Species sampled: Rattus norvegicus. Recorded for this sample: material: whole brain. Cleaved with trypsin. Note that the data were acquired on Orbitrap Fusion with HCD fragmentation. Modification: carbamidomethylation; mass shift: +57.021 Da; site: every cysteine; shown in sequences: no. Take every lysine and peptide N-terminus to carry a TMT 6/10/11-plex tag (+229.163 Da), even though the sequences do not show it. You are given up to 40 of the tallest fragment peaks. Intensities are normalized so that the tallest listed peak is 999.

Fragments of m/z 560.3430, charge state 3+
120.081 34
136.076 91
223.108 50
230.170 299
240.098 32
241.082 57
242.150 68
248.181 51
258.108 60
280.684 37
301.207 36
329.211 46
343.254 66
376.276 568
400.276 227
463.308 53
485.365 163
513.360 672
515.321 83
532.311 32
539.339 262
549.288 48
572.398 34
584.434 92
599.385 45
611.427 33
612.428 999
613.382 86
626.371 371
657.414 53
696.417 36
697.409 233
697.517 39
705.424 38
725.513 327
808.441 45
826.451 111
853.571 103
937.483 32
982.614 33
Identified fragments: {"Y immonium": 136.076, "intact tag": 230.170, "int(QE-H2O)": 240.098, "int(LQ)": 242.150, "int(QE)": 258.108, "b1": 343.254, "y1": 376.276, "b2": 400.276, "a3": 485.365, "b3": 513.360, "y2": 539.339, "a4": 584.434, "b4": 612.428, "y3": 626.371, "y4": 697.409, "a5": 697.517, "b5": 725.513, "y5-H2O": 808.441, "y5": 826.451, "b6": 853.571, "y6-NH3": 937.483, "b7": 982.614}
Proposed peptide: LGIVLQEASYK [99%]
Formula: C72[13C]8H133N15[15N]2O21
Share of listed intensity explained: 85%
Bond coverage: 10 of 10
Measured neutral mass: 1678.007 Da